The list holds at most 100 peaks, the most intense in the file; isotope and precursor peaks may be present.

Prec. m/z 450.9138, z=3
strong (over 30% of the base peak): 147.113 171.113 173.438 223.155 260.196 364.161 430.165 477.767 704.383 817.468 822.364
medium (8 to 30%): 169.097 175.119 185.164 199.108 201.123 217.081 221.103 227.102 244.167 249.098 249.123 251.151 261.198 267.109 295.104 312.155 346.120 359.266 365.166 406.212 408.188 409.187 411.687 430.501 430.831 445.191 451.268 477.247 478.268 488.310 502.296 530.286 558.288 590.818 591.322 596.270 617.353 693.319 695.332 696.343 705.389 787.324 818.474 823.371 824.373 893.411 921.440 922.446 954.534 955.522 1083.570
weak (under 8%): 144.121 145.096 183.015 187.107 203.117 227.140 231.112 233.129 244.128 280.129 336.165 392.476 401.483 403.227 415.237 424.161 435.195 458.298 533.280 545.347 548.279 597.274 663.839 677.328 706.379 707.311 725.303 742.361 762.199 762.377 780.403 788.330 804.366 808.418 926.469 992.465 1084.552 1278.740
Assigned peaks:
147.113 y1 +K
260.196 y2 +L
359.266 y3 +V
488.310 y4 +E
617.353 y5 +E
704.383 y6 +S
817.468 y7 +I
954.534 y8 +H
477.767 y8(2+)
1083.570 y9 +E
590.818 y10(2+) +P
171.113 b2 +VA
992.465 b9
533.280 y9-H2O(2+)
364.161 int PEH
445.191 int SEEV
477.247 int PEHI
693.319 int PEHISE
261.198 y2 isotope
365.166 int PEH isotope
478.268 y8(2+) isotope
591.322 y10(2+) isotope
705.389 y6 isotope
818.474 y7 isotope
Peptide: VAPEHISEEVLK [firm]
Modified residues: none; Elemental formula: C60H99N15O20; Error: +0.4 ppm; Intensity explained: 40%; Backbone bonds with an ion: 10 of 11; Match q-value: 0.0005; Species: Clostridioides difficile

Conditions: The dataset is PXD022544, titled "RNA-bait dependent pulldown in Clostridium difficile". Organism: Clostridioides difficile 630. Conditions of this sample: strain: 630; material: cell lysate; extract: RNA-bait pull-down eluate (streptavidin beads). Digestion enzyme: trypsin. Spectra from Orbitrap Fusion, fragmentation method HCD.